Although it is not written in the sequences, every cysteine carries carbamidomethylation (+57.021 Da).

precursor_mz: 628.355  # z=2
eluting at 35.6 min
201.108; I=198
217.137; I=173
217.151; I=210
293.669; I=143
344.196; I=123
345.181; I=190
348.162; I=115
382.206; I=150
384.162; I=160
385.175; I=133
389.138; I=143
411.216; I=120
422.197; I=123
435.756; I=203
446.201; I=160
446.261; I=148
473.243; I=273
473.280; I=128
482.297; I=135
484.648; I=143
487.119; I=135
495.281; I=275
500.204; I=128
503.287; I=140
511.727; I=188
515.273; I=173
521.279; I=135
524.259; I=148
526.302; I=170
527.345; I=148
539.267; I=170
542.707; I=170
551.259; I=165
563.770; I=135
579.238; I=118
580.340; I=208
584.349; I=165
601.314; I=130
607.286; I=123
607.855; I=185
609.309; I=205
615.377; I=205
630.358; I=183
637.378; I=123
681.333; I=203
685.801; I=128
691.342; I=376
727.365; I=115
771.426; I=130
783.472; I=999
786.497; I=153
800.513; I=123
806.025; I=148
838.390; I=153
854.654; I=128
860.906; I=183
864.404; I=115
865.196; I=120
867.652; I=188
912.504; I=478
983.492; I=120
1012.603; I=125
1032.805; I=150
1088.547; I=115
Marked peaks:
y7: 615.377
y9 +PA: 783.472
y10 +E: 912.504
b3 +MIV: 344.196
b4 +E: 473.243
a2: 217.137
Possible identities:
1) MIVEPAAAALAAK - probable
Explained intensity: 20% | Bond coverage: 3 of 12 | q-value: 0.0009 | Organism: Caulobacter vibrioides | Measured neutral mass: 1254.695 Da | Stretches of unproven order: M1-V3, P5-A6, A7-K13

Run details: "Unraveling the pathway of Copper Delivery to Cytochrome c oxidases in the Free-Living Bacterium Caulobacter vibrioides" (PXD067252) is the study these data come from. The sample was prepared from Caulobacter vibrioides NA1000. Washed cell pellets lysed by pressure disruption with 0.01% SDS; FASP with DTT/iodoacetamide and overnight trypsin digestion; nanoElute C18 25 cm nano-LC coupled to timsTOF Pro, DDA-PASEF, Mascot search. Recorded for this sample: strain: NA1000; material: whole cells. The protein sample was treated with trypsin for digestion. Analysis was carried out on timsTOF Pro.